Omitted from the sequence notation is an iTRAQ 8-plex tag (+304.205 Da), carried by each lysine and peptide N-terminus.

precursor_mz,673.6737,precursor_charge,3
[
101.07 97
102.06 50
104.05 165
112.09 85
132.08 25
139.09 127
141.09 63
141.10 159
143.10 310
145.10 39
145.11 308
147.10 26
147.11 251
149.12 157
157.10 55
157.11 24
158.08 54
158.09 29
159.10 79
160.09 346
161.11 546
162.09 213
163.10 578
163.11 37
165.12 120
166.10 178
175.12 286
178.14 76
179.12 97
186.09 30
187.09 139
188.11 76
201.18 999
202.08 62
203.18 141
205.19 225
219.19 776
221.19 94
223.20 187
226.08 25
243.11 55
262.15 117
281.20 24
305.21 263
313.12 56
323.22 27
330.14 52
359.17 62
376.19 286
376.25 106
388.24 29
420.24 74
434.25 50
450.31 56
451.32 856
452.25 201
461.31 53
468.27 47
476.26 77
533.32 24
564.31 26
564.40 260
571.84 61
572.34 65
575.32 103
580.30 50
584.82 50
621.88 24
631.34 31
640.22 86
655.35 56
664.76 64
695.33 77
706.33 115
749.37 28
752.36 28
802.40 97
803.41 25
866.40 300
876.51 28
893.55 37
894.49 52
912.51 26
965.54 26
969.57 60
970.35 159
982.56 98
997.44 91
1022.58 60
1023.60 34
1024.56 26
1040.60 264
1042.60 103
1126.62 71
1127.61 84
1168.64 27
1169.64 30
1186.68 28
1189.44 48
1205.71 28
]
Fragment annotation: 451.32 [y1] | 564.40 [y2] | 893.55 [y5] | 1022.58 [y6] | 452.25 [b1] | 580.30 [b2] | 695.33 [b3] | 752.36 [b4] | 866.40 [b5] | 997.44 [b6] | 876.51 [y5-NH3] | 631.34 [b3-CH4SO] | 802.40 [b5-CH4SO] | 101.07 [Imm-Q] | 102.06 [Imm-E] | 104.05 [Imm-M] | 305.21 [tag ion]
Top hit: M[Oxidation]QDGNMESNQIK (high)
Mods: oxidation on M1
Formula: C68[13C]14H139N23[15N]2O29S2
Monoisotopic mass: 2018.0022 Da
Mass error: -1.5 ppm
Cleavages seen: 9 of 11
Observed mass: 2017.999 Da

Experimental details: The specimen is from Acanthochromis polyacanthus. Sample details: material: whole brain; time: juvenile, 5 weeks old; extract: protein, tryptic peptides, SCX fractionated; mixed channels: control and elevated CO2 (short-term, long-term, inter-generational) for sensitive and tolerant parental phenotypes. Digestion: trypsin. For these measurements the instrument was Q Exactive HF.